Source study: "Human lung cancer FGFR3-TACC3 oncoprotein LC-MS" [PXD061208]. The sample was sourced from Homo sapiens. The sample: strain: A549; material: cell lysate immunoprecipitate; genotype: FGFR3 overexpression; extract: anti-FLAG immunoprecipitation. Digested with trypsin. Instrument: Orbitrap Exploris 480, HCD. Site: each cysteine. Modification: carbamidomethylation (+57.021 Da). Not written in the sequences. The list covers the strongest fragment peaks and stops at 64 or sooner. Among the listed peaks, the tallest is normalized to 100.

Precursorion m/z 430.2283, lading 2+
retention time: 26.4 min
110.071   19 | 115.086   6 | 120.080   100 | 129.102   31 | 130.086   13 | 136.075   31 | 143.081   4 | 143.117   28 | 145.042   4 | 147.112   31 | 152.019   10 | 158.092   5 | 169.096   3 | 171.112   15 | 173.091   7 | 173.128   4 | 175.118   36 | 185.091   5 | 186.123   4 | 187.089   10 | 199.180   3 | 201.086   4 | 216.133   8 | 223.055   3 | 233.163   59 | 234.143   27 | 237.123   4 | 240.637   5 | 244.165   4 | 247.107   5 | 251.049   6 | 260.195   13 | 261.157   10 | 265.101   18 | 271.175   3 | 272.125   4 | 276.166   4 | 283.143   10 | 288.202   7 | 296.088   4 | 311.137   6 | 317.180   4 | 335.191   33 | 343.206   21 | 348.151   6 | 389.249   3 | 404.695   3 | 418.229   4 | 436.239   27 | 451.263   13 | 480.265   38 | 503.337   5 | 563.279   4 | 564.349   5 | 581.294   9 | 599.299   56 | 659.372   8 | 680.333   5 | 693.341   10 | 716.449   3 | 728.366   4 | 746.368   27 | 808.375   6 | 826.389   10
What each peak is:
- y1 +K, 147.112
- y2 +S, 234.143
- y3 +T, 335.191
- y4 +T, 436.239
- y5 +Y, 599.299
- y6 +F, 746.368
- b2 +LF, 261.157
- y1-H2O, 129.102
- y1-NH3, 130.086
- y2-H2O, 216.133
- y3-H2O, 317.180
- y4-H2O, 418.229
- y5-H2O, 581.294
- a2, 233.163
- internal FY-CO, 283.143
- internal FY, 311.137
- immonium F, 120.080
- immonium Y, 136.075
Peptide candidates:
* LFYTTSK	0.99
Molecular formula: C41H62N8O12
Precursor error: -7.8 ppm
Bonds covered: 6 of 6
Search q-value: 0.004
Protein: Probable ATP-dependent RNA helicase DHX37 (DHX37, Q8IY37)
Position in protein: 112-118
Species: Homo sapiens
Residues whose order the peaks leave open: none